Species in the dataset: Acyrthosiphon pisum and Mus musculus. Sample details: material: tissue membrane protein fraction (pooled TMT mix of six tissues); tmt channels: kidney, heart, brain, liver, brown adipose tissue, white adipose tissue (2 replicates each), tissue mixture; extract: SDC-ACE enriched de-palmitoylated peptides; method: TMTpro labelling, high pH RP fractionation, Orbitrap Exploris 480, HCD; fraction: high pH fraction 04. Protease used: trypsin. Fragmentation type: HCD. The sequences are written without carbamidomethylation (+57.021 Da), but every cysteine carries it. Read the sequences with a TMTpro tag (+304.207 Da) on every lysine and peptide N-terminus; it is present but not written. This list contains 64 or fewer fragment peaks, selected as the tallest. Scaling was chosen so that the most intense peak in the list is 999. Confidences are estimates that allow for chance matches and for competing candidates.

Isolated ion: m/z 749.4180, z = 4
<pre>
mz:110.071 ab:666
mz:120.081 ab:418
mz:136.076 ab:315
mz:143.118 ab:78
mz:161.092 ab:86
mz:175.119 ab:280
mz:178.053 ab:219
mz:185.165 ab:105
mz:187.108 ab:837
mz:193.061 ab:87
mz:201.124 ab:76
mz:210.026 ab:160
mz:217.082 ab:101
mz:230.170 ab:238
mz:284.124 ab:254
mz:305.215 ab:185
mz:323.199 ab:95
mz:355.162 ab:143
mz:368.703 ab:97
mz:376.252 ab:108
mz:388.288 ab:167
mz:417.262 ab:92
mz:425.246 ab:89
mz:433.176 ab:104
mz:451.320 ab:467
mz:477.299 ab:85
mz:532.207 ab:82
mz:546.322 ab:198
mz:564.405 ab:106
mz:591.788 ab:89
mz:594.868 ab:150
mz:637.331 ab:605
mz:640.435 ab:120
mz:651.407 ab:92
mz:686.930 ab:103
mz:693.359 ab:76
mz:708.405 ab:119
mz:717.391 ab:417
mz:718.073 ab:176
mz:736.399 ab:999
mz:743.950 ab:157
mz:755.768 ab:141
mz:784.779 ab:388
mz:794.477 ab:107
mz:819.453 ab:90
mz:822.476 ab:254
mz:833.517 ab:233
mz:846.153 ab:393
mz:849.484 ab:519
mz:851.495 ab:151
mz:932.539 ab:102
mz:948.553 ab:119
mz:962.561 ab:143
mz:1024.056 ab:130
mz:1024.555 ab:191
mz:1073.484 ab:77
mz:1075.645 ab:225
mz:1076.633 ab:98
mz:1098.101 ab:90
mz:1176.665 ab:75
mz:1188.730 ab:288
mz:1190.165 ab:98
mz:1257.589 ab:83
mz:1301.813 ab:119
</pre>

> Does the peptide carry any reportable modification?
Negative.

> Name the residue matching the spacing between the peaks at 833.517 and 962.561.
Delta = 129.044; match: glutamate (E) (residue mass 129.043).

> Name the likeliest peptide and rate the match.
1. ATCVLVSEENTNAIIIEPEKR: 99%

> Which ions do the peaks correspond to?
ion	m/z
b_4	736.399
b_3	637.331
b_5	849.484
y_7	1188.730
y_1	175.119
y_4	833.517
y_6	1075.645
y_15^2 13C	1024.555
intact tag	305.215
y_10^2	743.950
y_12^2	851.495
y_7^2	594.868
y_5	962.561
y_15^2	1024.056
y_8	1301.813
a_4	708.405
b_6	948.553
b_1	376.252
y_11^2	794.477
y_9^2	686.930
y_8^2	651.407
y_4^2	417.262
b_2	477.299

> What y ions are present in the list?
y1, y4, y5, y6, y7, y8, y9, y10, y11, y12 and y15.

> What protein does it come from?
Fructose-1,6-bisphosphatase 1 (Fbp1, Q9QXD6, Mus musculus), residues 91 to 111 (shared; other genes: 1).

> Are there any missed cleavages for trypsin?
1, after K20.